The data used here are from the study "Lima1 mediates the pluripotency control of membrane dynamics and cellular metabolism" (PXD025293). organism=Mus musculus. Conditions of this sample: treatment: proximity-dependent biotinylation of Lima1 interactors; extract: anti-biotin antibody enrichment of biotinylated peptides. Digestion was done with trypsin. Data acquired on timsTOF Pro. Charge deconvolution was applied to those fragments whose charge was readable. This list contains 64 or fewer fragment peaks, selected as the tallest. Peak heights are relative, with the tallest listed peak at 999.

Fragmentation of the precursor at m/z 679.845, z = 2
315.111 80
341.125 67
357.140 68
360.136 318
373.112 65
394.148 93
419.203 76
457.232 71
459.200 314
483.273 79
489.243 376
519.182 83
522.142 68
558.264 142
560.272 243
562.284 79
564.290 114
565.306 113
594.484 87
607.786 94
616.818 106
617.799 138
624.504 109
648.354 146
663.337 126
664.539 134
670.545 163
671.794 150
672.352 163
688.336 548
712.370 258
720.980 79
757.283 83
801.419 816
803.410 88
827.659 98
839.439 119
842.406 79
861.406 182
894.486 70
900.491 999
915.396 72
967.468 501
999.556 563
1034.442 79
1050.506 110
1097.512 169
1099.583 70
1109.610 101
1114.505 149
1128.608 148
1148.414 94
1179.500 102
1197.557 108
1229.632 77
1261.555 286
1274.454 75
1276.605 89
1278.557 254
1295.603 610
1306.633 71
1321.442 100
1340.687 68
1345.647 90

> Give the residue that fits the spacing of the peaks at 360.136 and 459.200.
A difference of 99.064 is observed; it matches valine (V), residue mass 99.068.

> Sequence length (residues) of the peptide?
The peptide has 12 residues.

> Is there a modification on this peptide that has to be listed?
Yes, the peptide is modified: carbamidomethylation on C1.

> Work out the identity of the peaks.
- y4, 489.243
- y5, 560.272
- y6, 688.336
- y7, 801.419
- y8, 900.491
- y9, 999.556
- b3, 360.136
- b4, 459.200
- b5, 558.264
- y10-H2O, 1109.610

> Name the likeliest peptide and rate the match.
C(cam)AQVVLQAANER
Certainty: near certain
Runners-up: none

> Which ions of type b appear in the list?
b3, b4 and b5.

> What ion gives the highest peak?
The m/z 900.491 peak is y8, meaning the last 8 residues (VLQAANER), charge 1+.

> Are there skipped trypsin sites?
None.

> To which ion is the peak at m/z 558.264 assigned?
At m/z 558.264 the ion is b5, which denotes the first 5 residues (CAQVV), charge 1+.